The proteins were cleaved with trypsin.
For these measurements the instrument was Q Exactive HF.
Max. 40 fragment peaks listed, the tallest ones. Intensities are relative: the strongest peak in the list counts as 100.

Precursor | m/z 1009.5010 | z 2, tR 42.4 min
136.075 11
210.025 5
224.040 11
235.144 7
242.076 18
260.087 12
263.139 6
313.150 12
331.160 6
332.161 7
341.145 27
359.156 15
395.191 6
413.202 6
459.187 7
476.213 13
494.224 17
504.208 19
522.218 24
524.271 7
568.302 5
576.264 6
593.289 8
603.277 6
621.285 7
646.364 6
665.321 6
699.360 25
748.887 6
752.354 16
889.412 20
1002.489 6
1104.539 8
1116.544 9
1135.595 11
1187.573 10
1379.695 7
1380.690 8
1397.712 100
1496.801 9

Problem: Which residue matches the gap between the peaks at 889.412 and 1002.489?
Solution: Subtraction gives 113.077, which matches the residue mass of leucine or isoleucine (L/I) (113.084).

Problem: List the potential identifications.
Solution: N(deam)GSVYVPLANIHSGQGEFK - almost certain, 98%

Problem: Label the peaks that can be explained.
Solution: {"1397.712": "y13", "341.145": "b4-18", "699.360": "y13^2", "522.218": "b5", "889.412": "y8", "504.208": "b5-18", "242.076": "b3-18", "494.224": "a5", "752.354": "y7", "359.156": "b4", "260.087": "b3", "136.075": "imm Y", "1187.573": "y11", "1496.801": "y14", "1116.544": "y10", "1380.690": "y13-17", "593.289": "a6", "235.144": "internal VY-28", "621.285": "b6", "1379.695": "y13-18", "1002.489": "y9", "665.321": "y6", "748.887": "y14^2", "331.160": "a4", "603.277": "b6-18", "263.139": "internal VY", "646.364": "internal PLANIH"}

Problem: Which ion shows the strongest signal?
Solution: The peak at m/z 1397.712 is assigned to y13, which represents the last 13 residues (PLANIHSGQGEFK), charge 1+.

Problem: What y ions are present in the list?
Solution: y6, y7, y8, y9, y10, y11, y13 and y14.